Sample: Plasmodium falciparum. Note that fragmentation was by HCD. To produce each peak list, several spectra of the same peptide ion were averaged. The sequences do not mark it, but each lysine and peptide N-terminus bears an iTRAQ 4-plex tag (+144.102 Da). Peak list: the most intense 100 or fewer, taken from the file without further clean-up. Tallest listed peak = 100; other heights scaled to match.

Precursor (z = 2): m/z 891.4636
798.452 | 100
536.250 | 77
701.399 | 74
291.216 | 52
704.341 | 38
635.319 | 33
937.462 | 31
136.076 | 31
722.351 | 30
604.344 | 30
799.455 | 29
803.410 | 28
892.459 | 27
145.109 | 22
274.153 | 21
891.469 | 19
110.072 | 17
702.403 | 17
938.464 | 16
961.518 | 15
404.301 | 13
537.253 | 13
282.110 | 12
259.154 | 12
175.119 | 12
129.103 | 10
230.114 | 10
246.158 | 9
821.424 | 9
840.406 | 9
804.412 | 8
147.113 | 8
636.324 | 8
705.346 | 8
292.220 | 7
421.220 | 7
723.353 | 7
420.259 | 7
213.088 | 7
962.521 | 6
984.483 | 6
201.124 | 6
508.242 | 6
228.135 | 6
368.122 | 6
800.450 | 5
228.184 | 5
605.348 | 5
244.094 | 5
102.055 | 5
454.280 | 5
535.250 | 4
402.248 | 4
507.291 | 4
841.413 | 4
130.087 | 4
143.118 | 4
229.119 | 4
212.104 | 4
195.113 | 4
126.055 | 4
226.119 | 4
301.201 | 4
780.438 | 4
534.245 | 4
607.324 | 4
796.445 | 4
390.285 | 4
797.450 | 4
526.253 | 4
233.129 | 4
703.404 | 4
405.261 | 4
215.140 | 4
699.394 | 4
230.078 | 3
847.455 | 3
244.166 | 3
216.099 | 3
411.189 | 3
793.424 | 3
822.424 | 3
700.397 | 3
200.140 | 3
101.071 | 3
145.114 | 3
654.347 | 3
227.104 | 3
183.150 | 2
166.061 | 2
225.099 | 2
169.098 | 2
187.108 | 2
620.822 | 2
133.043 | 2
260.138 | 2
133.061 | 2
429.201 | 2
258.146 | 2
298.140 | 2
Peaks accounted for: y1 (291.216), y2 (420.259), y3 (507.291), y4 (604.344), y5 (701.399), y6 (798.452), y7 (961.518), b1 (274.153), b2 (421.220), b3 (536.250), b4 (635.319), b5 (722.351), b6 (821.424), b7 (984.483), y2-H2O (402.248), y6-H2O (780.438), b5-H2O (704.341), b6-H2O (803.410), a1 (246.158), a4 (607.324), a6 (793.424), precursor++ (891.469), int(VS-H2O) (169.098), int(VS) (187.108), int(PP) (195.113), int(PPSE) (411.189), int(PPPSE) (508.242), imm E (102.055), imm Y (136.076), tag ion (145.109), y1 13C (292.220), b3 13C (537.253), y4 13C (605.348), b4 13C (636.324), y5 13C (702.403), y5 13C2 (703.404), b5-H2O 13C (705.346), b5 13C (723.353), y6 13C (799.455), y6 13C2 (800.450), b6-H2O 13C (804.412), b6 13C (822.424), y7 13C (962.521)
Top hit: EFDVSVYPPPSEK
Match probability: 99%
Calculated monoisotopic mass: 1780.9127 Da
Bond coverage: 12 of 12
Stretches of unproven order: none